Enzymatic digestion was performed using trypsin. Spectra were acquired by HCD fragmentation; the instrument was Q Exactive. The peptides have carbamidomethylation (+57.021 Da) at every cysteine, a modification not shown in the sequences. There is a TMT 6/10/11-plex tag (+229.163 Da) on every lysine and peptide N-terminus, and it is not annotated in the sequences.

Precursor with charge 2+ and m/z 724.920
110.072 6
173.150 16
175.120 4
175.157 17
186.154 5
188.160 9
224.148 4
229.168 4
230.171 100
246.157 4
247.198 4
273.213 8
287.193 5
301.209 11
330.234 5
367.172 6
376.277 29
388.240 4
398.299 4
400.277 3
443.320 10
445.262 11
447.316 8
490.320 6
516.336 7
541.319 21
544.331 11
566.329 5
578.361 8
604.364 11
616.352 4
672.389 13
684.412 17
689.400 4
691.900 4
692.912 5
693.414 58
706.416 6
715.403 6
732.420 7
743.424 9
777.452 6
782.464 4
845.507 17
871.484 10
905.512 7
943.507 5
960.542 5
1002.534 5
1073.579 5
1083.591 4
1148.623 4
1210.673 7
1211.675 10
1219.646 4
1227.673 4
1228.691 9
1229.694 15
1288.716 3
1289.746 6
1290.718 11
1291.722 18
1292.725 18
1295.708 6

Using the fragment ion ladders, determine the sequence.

The precursor ion (m/z 724.920, charge 2+) has a neutral mass of 1447.825 Da.

Take water plus a proton (19.018) as the start and read the y series from the C-terminus:
y1 376.277: +357.259 = K(+229.16)
y2 447.316: +71.039 = A
y3 578.361: +131.045 = M
y4 706.416: +128.055 = Q
y5 777.452: +71.036 = A
y6 905.512: +128.060 = Q
y? 1148.623: +243.111 = a gap that fits G + W (order open)
Subtracting the last y ion from MH+: 300.21 = A with the terminal +229.16

In the b series, reading runs from the N-terminus and begins at a proton (1.007):
b1 301.209: +300.202 = A with the terminal +229.16
b2 388.240: +87.031 = S
b3 445.262: +57.022 = G
b4 544.331: +99.069 = V
b5 672.389: +128.058 = Q
b6 743.424: +71.035 = A
b7 871.484: +128.060 = Q
b8 1002.534: +131.050 = M
b9 1073.579: +71.045 = A
Spacing between the final b ion and MH+ minus water: 357.24 = K(+229.16)

ASGVQAQMAK matches; calculated mass 1447.822 Da.

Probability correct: 99%
Identified fragments:
230.171	cleaved tag
273.213	a(1)
301.209	b(1)
376.277	y(1)
388.240	b(2)
445.262	b(3)
447.316	y(2)
516.336	a(4)
544.331	b(4)
578.361	y(3)
672.389	b(5)
706.416	y(4)
743.424	b(6)
777.452	y(5)
871.484	b(7)
905.512	y(6)
1002.534	b(8)
1073.579	b(9)
1148.623	y(9)